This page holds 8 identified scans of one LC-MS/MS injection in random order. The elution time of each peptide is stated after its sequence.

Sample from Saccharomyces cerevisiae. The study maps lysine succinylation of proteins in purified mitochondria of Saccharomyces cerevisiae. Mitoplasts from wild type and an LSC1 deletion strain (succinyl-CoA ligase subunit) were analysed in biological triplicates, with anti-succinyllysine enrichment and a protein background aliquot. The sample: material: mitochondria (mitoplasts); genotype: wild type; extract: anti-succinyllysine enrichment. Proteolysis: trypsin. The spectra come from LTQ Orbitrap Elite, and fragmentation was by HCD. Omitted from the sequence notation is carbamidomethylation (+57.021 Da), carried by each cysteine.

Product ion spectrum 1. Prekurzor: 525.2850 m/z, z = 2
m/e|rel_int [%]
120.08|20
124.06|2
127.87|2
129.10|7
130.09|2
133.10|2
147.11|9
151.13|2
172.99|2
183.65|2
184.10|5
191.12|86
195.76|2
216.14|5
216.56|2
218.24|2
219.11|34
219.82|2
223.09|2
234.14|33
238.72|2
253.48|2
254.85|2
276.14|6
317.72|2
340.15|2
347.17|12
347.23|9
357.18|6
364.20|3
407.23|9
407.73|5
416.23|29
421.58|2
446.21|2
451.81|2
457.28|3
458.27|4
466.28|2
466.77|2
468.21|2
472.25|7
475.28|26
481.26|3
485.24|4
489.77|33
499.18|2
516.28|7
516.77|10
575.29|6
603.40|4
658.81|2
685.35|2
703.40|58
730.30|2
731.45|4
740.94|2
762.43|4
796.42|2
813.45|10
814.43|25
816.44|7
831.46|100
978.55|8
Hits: {"AFQK[Succinyl]QLSK": "99%"}
Labelled peaks:
mz,ion
831.46,y(6)
191.12,a(2)
703.40,y(5)
219.11,b(2)
489.77,y(7) 2+
234.14,y(2)
416.23,y(6) 2+
475.28,y(4)
814.43,y(6)-NH3
120.08,Imm-F
347.17,b(3)
516.77,precursor-NH3 2+
813.45,y(6)-H2O
147.11,y(1)
347.23,y(3)
407.23,y(6)-H2O 2+
516.28,precursor-H2O 2+
129.10,y(1)-H2O
357.18,int. QK[Succinyl]
575.29,b(4)
276.14,int. FQ
216.14,y(2)-H2O
407.73,y(6)-NH3 2+
458.27,y(4)-NH3
485.24,int. QK[Succinyl]Q
481.26,y(7)-NH3 2+
457.28,y(4)-H2O
130.09,y(1)-NH3
Recorded at 66.3 min

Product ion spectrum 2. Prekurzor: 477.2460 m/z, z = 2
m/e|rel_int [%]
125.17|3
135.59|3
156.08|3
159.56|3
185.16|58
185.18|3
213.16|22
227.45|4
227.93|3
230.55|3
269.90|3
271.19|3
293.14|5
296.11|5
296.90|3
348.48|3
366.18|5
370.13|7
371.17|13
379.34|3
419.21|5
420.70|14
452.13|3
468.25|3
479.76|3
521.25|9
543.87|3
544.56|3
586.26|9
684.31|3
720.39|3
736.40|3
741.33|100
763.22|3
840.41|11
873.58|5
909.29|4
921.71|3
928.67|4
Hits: {"LVGYK[Succinyl]HH": "99%"}
Labelled peaks:
mz,ion
741.33,y(5)
185.16,a(2)
213.16,b(2)
420.70,y(6) 2+
371.17,y(5) 2+
840.41,y(6)
521.25,y(3)
586.26,int. GYK[Succinyl]H
293.14,y(2)
366.18,int. K[Succinyl]H
684.31,y(4)
468.25,precursor-H2O 2+
156.08,y(1)
Recorded at 45.1 min

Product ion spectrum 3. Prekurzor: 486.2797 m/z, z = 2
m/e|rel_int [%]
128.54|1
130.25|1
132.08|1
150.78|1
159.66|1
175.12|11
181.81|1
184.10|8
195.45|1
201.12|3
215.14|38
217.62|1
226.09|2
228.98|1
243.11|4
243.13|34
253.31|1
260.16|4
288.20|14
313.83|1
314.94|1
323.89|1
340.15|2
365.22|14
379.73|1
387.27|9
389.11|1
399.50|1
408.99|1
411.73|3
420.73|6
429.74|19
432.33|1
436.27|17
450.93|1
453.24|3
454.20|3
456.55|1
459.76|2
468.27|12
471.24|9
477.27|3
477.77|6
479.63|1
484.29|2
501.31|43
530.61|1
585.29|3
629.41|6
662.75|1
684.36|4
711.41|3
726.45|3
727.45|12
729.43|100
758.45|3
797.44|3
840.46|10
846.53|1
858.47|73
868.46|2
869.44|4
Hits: {"IEK[Succinyl]NVLR": "99%"}
Labelled peaks:
mz,ion
729.43,y(5)
858.47,y(6)
501.31,y(4)
215.14,a(2)
243.13,b(2)
429.74,y(6) 2+
288.20,y(2)
365.22,y(5) 2+
175.12,y(1)
840.46,y(6)-H2O
471.24,b(3)
387.27,y(3)
477.77,precursor-NH3 2+
420.73,y(6)-H2O 2+
684.36,b(5)
797.44,b(6)
585.29,b(4)
477.27,precursor-H2O 2+
453.24,b(3)-H2O
484.29,y(4)-NH3
Recorded at 74.1 min

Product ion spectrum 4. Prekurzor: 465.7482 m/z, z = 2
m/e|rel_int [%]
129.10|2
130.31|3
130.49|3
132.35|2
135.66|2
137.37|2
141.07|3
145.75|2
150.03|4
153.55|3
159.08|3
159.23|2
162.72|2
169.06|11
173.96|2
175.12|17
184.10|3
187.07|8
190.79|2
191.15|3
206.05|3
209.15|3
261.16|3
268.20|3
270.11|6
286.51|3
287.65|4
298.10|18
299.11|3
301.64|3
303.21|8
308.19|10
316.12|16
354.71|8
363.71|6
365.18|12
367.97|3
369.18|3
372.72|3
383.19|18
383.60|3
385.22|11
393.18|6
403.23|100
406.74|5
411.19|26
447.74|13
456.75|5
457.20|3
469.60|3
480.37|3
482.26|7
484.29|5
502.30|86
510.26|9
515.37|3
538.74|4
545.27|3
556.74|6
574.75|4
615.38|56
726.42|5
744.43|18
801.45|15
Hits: {"EGELVK[Succinyl]R": "99%"}
Labelled peaks:
mz,ion
403.23,y(2)
502.30,y(3)
615.38,y(4)
411.19,b(4)-H2O
298.10,b(3)-H2O
744.43,y(5)
175.12,y(1)
316.12,b(3)
801.45,y(6)
385.22,y(2)-H2O
169.06,b(2)-H2O
308.19,y(4) 2+
510.26,b(5)-H2O
187.07,b(2)
363.71,y(5)-H2O 2+
456.75,precursor-H2O 2+
484.29,y(3)-H2O
726.42,y(5)-H2O
159.08,a(2)
372.72,y(5) 2+
Recorded at 54.7 min

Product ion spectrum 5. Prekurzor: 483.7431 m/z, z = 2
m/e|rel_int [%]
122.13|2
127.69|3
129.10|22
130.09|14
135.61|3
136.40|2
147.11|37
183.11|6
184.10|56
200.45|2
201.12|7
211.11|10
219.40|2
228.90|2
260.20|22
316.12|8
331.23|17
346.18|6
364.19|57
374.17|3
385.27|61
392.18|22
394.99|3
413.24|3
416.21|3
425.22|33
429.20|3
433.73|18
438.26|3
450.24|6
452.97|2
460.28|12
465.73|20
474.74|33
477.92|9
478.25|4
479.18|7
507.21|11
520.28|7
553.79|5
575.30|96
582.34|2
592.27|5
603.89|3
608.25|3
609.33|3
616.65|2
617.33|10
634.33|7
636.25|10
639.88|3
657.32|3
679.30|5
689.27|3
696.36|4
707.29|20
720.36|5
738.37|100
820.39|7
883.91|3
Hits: {"K[Succinyl]YDEALK": "99%"}
Labelled peaks:
mz,ion
738.37,y(6)
575.30,y(5)
364.19,a(2)
147.11,y(1)
474.74,precursor-H2O 2+
129.10,y(1)-H2O
392.18,b(2)
260.20,y(2)
707.29,b(5)
331.23,y(3)
130.09,y(1)-NH3
460.28,y(4)
507.21,b(3)
636.25,b(4)
316.12,int. DEA
201.12,a(1)
479.18,int. YDEA
679.30,a(5)
720.36,y(6)-H2O
689.27,b(5)-H2O
374.17,b(2)-H2O
429.20,int. DEAL
Recorded at 60.9 min

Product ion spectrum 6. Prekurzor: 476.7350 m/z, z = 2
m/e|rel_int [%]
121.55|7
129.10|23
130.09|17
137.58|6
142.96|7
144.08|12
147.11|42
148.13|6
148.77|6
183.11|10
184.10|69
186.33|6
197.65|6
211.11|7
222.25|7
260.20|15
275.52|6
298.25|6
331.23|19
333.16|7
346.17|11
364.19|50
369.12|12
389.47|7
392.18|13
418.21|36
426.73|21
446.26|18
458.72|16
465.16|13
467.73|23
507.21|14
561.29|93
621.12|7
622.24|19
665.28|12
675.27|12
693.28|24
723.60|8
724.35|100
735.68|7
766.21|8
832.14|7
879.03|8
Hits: {"K[Succinyl]YDDAIK": "99%"}
Labelled peaks:
mz,ion
724.35,y(6)
561.29,y(5)
364.19,a(2)
147.11,y(1)
693.28,b(5)
129.10,y(1)-H2O
467.73,precursor-H2O 2+
331.23,y(3)
622.24,b(4)
446.26,y(4)
130.09,y(1)-NH3
260.20,y(2)
507.21,b(3)
465.16,int. YDDA
392.18,b(2)
675.27,b(5)-H2O
665.28,a(5)
Recorded at 59.8 min

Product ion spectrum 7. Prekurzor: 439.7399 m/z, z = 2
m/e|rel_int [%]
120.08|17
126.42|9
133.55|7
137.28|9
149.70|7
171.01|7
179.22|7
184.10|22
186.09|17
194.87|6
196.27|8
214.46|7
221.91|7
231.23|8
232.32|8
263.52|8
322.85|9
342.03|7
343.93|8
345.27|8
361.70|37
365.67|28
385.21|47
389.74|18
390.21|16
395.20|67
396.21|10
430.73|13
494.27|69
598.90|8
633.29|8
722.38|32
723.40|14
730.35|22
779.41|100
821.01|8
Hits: {"VGK[Succinyl]VGYR": "98%"}
Labelled peaks:
mz,ion
779.41,y(6)
494.27,y(4)
395.20,y(3)
385.21,b(3)
361.70,y(5) 2+
722.38,y(5)
390.21,y(6) 2+
430.73,precursor-H2O 2+
Recorded at 55.1 min

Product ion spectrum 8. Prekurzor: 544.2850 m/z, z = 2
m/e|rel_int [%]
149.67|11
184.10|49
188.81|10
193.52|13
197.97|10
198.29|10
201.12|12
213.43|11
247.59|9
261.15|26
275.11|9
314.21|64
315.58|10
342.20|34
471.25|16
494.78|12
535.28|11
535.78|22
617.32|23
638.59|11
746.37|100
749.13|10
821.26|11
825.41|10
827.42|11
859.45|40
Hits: {"K[Succinyl]LENLENK": "98%"}
Labelled peaks:
mz,ion
746.37,y(6)
314.21,a(2)
859.45,y(7)
342.20,b(2)
261.15,y(2)
617.32,y(5)
535.78,precursor-NH3 2+
471.25,b(3)
201.12,a(1)
535.28,precursor-H2O 2+
827.42,b(6)
Recorded at 63.2 min